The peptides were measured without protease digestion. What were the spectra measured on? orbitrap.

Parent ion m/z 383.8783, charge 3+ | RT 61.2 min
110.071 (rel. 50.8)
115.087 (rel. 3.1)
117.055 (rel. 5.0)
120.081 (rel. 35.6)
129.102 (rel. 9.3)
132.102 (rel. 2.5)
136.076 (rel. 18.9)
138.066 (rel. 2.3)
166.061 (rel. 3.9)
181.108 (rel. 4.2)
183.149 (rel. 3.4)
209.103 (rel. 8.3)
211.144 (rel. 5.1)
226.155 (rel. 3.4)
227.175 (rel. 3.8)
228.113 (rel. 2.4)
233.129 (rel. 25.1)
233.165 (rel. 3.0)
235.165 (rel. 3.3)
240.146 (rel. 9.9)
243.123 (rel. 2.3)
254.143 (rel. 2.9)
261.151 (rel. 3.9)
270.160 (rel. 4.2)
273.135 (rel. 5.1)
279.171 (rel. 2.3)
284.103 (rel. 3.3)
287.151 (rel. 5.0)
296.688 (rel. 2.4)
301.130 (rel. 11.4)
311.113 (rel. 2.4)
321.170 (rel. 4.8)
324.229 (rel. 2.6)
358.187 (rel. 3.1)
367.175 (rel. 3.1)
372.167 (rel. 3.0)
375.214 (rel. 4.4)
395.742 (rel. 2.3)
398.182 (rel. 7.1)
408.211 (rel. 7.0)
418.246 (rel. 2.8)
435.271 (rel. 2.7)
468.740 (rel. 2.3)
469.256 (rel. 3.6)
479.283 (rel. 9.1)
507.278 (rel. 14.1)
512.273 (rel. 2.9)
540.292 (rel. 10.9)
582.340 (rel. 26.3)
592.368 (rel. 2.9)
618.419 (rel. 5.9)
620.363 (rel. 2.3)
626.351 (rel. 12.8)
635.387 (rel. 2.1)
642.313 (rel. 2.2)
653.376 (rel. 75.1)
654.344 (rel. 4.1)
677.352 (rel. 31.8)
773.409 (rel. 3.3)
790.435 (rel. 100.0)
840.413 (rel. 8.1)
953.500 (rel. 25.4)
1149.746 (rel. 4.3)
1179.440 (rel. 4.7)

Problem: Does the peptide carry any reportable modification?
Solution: No, there is none to report.

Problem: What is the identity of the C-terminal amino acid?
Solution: The residue is leucine or isoleucine (L/I).

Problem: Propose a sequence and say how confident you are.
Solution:
- VPYHAFRFI, 0.99

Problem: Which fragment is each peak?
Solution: 110.071 = imm H, 120.081 = imm F, 132.102 = y1, 136.076 = imm Y, 181.108 = HA-CO internal, 209.103 = HA internal, 273.135 = YH-CO internal, 279.171 = y2, 301.130 = YH internal, 372.167 = YHA internal, 375.214 = AFR internal, 398.182 = PYH internal, 418.246 = y3-NH3, 435.271 = y3, 468.740 = y7-NH3++, 512.273 = HAFR internal, 582.340 = y4, 653.376 = y5, 773.409 = y6-NH3, 790.435 = y6, 953.500 = y7

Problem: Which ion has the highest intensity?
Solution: Ion: y6. m/z: 790.435. Corresponds to the last 6 residues (HAFRFI), charge 1+.

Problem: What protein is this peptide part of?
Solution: Probable G-protein coupled receptor 34 (GPR34, Q9UPC5), residues 280 to 288.